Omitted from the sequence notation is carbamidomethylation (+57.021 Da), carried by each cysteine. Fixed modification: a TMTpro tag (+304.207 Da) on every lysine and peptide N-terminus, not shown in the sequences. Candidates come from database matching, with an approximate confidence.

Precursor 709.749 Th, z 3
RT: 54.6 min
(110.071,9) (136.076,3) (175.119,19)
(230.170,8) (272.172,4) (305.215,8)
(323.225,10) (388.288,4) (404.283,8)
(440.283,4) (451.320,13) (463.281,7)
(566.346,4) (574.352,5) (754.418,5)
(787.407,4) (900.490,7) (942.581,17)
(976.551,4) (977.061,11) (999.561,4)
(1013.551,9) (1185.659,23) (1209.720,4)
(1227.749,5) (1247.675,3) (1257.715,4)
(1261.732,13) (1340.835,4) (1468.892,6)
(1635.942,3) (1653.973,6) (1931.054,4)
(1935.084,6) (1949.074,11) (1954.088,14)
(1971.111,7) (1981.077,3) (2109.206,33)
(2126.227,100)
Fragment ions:
| m/z | ion |
|---|---|
| 175.119 | y1 +R |
| 787.407 | y7 |
| 900.490 | y8 +L |
| 999.561 | y9 +V |
| 1185.659 | y11 +SV |
| 942.581 | b5 |
| 1227.749 | b8 +SVV |
| 1340.835 | b9 +L |
| 1468.892 | b10 +Q |
| 1653.973 | b12 +QG |
| 977.061 | b15^2 +LAD |
| 463.281 | b5-NH3^2 |
| 305.215 | whole tag |
Shortlist: {"RRPLDSVVLQQGLADR": "90%"}
PTMs: only the fixed ones | Formula: C85[13C]7H160N28[15N]2O27 | Calculated mass: 2126.2245 Da | Taxon: Rattus norvegicus | Residues whose order the peaks leave open: R1-D5, S6-V7, Q11-G12, L13-D15

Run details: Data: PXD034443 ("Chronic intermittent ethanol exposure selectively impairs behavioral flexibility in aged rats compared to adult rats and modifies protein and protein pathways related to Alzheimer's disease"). The sample was sourced from Rattus norvegicus. The proteins had been digested by trypsin. The spectra were recorded on Q Exactive HF.